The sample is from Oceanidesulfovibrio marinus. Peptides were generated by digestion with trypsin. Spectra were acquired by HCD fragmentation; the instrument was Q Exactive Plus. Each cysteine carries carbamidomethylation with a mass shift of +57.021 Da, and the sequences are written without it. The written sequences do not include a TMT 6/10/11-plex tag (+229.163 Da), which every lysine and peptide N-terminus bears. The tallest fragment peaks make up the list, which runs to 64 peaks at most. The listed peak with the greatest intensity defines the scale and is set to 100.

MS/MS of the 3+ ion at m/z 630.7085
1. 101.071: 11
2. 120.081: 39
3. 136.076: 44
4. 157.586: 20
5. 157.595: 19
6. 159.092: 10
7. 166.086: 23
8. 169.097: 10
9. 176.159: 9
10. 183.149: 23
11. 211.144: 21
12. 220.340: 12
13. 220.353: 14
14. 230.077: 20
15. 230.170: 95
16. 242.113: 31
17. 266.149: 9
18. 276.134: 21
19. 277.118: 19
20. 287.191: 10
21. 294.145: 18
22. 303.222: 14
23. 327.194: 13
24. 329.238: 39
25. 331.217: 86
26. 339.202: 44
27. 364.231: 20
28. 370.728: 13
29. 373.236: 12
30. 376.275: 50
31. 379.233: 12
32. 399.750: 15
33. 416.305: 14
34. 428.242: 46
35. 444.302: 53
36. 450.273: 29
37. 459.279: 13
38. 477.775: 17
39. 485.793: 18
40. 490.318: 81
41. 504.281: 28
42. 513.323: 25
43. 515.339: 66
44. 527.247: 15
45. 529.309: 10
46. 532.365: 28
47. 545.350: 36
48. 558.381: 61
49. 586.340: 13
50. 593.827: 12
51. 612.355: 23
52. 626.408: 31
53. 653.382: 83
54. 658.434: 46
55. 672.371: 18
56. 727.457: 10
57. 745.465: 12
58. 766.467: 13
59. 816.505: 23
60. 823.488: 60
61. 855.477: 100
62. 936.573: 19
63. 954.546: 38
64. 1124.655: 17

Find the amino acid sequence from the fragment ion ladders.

The precursor has m/z 630.7085 and charge 3+, which gives a neutral mass of 1889.104 Da.

y fragments, read from the C-terminus, starting with one water and one proton (19.018):
y1 376.275: +357.257 = K(+229.16)
y2 490.318: +114.043 = N
y3 653.382: +163.064 = Y
y4 766.467: +113.085 = L/I
y5 823.488: +57.021 = G
y6 936.573: +113.085 = L/I
Remaining mass between the last y ion and MH+: 953.54 = an unresolved gap

b ions in order from the N-terminus, measured from a proton (1.007):
b1 329.238: +328.231 = V with the terminal +229.16
b3 513.323: +184.085 = a gap that could be P + S
b4 626.408: +113.085 = L/I
b6 855.477: +229.069 = a gap that could be D + N
b7 954.546: +99.069 = V
b9 1124.655: +170.109 = a gap that could be A + V, or G + L/I

From these steps alone: V(184.085 Da)L(229.069 Da)VLGLYNK. Any L could be I.

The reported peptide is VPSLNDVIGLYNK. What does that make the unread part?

184.085 = PS (calculated 184.085)
229.069 = ND (calculated 229.070)
Whole peptide: calculated 1889.103 Da, measured 1889.104.

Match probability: 99%
Matched peaks: 136.08 Y immonium, 230.17 whole tag, 327.19 y3^2, 329.24 b1, 376.28 y1, 490.32 y2, 513.32 b3, 527.25 int. PSLND, 626.41 b4, 653.38 y3, 766.47 y4, 823.49 y5, 855.48 b6, 936.57 y6, 954.55 b7, 1124.66 b9